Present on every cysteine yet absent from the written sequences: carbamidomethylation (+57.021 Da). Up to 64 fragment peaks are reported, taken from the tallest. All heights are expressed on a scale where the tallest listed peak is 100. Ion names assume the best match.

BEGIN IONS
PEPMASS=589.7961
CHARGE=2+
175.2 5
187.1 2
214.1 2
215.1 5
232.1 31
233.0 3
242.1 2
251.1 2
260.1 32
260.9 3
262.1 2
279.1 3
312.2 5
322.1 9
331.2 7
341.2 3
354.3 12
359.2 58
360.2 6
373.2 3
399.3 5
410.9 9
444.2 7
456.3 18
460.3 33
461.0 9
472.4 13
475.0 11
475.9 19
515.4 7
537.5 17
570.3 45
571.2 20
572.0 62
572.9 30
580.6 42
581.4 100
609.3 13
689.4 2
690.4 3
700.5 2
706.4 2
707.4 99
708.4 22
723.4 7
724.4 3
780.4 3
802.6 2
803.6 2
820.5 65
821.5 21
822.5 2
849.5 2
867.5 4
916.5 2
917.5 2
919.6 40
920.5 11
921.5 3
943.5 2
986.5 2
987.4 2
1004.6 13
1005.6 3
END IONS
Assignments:
y1: 175.2
a2: 232.1
b2-H2O: 242.1
b2: 260.1
y2: 312.2
a3: 331.2
b3-H2O: 341.2
y6++: 354.3
b3: 359.2
b3 iso1: 360.2
y3: 399.3
y7++: 410.9
y4: 456.3
y8++: 460.3
b4: 472.4
y5: 570.3
y5 iso1: 571.2
p-H2O++: 580.6
b5: 609.3
y6-H2O: 689.4
y6-NH3: 690.4
y6: 707.4
y6 iso1: 708.4
b6: 723.4
b6 iso1: 724.4
b7: 780.4
y7: 820.5
y7 iso1: 821.5
b8: 867.5
y8: 919.6
y8 iso1: 920.5
b9-H2O: 986.5
b9-NH3: 987.4
b9: 1004.6
b9 iso1: 1005.6
Top candidate: CVVIHNGSHR
Confidence in the match: firm
Other possibilities: -
Share of listed intensity explained: 67% | Backbone bonds with an ion: 8 of 9 | From protein: Actin-related protein 7 (ARP7, Q12406) | Protein positions: 7-16 | Observed mass: 1177.578 Da | Order taken from the database: C1-V2

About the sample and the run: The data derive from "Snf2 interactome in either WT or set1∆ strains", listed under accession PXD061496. Source organism: Saccharomyces cerevisiae. Protein digestion was performed with trypsin. The mass spectrometer used for acquisition was Orbitrap Fusion. Fragment m/z values are accurate only to about 0.5.